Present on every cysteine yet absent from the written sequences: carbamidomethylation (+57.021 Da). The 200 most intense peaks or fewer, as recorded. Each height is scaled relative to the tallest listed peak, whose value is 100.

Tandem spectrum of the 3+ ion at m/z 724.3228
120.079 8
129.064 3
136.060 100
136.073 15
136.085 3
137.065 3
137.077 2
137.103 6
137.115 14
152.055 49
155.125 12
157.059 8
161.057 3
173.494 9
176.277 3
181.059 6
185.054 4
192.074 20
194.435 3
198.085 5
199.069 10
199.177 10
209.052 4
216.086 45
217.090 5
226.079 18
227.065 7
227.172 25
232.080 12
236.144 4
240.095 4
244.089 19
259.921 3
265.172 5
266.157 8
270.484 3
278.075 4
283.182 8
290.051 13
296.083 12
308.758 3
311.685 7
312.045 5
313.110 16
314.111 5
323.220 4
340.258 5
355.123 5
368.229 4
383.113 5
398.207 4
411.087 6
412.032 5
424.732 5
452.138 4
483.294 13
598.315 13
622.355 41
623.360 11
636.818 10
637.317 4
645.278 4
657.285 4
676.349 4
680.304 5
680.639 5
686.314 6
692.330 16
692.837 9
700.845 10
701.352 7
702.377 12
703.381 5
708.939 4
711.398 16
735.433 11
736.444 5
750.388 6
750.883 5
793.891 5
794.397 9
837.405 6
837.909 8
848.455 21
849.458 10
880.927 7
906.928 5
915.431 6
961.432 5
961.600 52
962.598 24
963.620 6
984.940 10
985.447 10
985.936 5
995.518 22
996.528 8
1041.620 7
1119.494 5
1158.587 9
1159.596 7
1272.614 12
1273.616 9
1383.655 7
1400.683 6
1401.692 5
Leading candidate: NES(ph)SSSVQNYFHLDSLQK(+8) (good, 95%)
Precursor mass error: +0.3 ppm | Matched intensity: 38% | Cleavages seen: 15 of 17 | Protein match: Trafficking kinesin-binding protein 1 (TRAK1, Q9UPV9) | Location: 198-215 | Protein's organism: Homo sapiens | Order taken from the database: N1-E2, S15-L16
Marked peaks: 120.079: immonium F | 136.073: immonium Y | 137.077: immonium Y iso1 | 137.115: y1-H2O | 155.125: y1 | 226.079: b2-H2O | 227.065: b2-NH3 | 244.089: b2 | 265.172: y2-H2O | 266.157: y2-NH3 | 283.182: y2 | 313.110: b3-H3PO4 | 314.111: b3-H3PO4 iso1 | 398.207: internal FHL | 411.087: b3 | 424.732: y7++ | 483.294: y4 | 598.315: y5 | 636.818: y10++ | 637.317: y10++ iso1 | 692.330: y11-NH3++ | 692.837: y11-NH3++ iso1 | 700.845: y11++ | 701.352: y11++ iso1 | 711.398: y6 | 750.388: y12++ | 750.883: y12++ iso1 | 793.891: y13++ | 794.397: y13++ iso1 | 837.405: y14++ | 837.909: y14++ iso1 | 848.455: y7 | 849.458: y7 iso1 | 880.927: y15++ | 915.431: y16-H3PO4++ | 995.518: y8 | 996.528: y8 iso1 | 1158.587: y9 | 1159.596: y9 iso1 | 1272.614: y10 | 1273.616: y10 iso1 | 1383.655: y11-NH3 | 1400.683: y11 | 1401.692: y11 iso1

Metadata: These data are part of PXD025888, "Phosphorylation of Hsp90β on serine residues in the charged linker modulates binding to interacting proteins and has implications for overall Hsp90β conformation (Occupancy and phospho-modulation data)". Organism of origin: Homo sapiens. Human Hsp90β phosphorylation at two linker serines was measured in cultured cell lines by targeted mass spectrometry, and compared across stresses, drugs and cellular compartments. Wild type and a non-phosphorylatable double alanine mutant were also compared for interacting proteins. MS/MS acquired on Orbitrap Fusion.